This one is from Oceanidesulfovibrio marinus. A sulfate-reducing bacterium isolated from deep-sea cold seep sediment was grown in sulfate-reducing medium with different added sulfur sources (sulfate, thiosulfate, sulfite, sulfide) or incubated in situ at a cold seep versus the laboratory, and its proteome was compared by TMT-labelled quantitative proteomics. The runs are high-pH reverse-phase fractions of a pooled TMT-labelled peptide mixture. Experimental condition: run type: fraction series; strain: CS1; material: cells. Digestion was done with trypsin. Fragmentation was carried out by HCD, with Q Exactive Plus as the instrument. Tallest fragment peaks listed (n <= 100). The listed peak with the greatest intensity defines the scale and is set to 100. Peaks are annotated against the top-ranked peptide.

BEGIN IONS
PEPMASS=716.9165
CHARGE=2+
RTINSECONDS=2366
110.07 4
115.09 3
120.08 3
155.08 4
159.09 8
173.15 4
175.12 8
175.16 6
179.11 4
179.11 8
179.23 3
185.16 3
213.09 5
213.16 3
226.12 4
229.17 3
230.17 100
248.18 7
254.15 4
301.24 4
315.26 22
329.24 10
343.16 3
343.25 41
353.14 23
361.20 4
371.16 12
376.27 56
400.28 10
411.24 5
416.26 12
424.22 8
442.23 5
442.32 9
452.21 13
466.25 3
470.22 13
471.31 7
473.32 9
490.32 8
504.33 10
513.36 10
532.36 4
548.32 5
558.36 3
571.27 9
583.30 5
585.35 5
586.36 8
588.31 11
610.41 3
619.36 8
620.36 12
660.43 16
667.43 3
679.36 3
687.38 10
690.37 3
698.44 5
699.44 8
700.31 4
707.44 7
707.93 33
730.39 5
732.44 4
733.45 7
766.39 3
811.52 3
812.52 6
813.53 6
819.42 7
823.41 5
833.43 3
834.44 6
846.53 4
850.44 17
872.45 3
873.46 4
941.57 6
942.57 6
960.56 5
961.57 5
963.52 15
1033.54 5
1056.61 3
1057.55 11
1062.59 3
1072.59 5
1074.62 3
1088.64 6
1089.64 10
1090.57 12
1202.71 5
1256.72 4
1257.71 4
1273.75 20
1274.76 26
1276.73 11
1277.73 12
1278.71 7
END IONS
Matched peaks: 376.27 [y1], 548.32 [y3], 679.36 [y4], 766.39 [y5], 823.41 [y6], 1033.54 [y8], 1090.57 [y9], 343.25 [b1], 400.28 [b2], 610.41 [b4], 667.43 [b5], 1057.55 [b9], 315.26 [a1], 230.17 [intact tag]
Top hit: (+229.16)-LGPLGSMGDK(+229.16)
Match probability: 99%
Close rivals: none
Mods: a TMT 6/10/11-plex tag on the N-terminus and a TMT 6/10/11-plex tag on K10 | Share of listed intensity explained: 30% | Backbone bonds with an ion: 7 of 9 | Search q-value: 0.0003 | Source protein: Glycine--tRNA ligase beta subunit (glyS, A0A6M4X901) | Taxon: Oceanidesulfovibrio marinus | Observed mass: 1431.818 Da | Termini: one end was not made by the enzyme | Residues the ladder does not order: P3-L4, G8-D9